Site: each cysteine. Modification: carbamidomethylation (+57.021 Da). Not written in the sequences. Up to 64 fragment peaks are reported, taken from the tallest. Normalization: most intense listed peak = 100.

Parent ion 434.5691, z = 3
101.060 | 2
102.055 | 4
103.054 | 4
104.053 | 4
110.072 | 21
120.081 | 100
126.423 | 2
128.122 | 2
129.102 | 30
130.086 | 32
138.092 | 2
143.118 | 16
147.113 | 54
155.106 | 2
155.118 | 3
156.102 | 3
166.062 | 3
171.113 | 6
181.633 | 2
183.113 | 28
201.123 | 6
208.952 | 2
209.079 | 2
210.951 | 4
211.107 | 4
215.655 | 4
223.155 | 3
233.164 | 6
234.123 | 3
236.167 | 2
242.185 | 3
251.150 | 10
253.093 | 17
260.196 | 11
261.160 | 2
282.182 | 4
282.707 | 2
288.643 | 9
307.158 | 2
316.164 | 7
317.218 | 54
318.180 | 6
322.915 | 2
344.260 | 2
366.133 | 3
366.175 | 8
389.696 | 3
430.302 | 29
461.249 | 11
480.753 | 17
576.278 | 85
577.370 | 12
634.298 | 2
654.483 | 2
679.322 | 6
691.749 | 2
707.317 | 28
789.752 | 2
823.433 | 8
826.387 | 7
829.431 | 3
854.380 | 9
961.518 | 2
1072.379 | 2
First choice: EVLHDMFLGLK (very high, 99%)
Calculated mass: 1300.6849 Da; Bonds covered: 7 of 10; Measured neutral mass: 1300.685 Da
Peaks accounted for: 120.081: imm. F, 576.278: b5-H2O, 147.113: y1, 317.218: y3, 130.086: y1-NH3, 129.102: y1-H2O, 430.302: y4, 707.317: b6-H2O, 110.072: imm. H, 480.753: y8++, 253.093: internal-HD, 143.118: internal-LG-CO, 577.370: y5, 260.196: y2, 461.249: b4-H2O, 251.150: internal-LH, 854.380: b7-H2O, 288.643: b5-H2O++, 366.175: internal-LHD, 823.433: y7, 171.113: internal-LG, 318.180: internal-FLG, 233.164: internal-FL-CO, 201.123: a2, 211.107: b2-H2O, 215.655: y4++, 102.055: a1, 104.053: imm. M, 242.185: y2-H2O, 223.155: internal-LH-CO, 261.160: internal-FL

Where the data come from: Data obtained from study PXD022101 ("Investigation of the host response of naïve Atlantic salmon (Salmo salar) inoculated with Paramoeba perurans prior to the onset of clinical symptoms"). Origin (species): Salmo salar. Recorded for this sample: material: blood serum. Proteolysis: trypsin. Instrument = Q Exactive; fragmentation = HCD.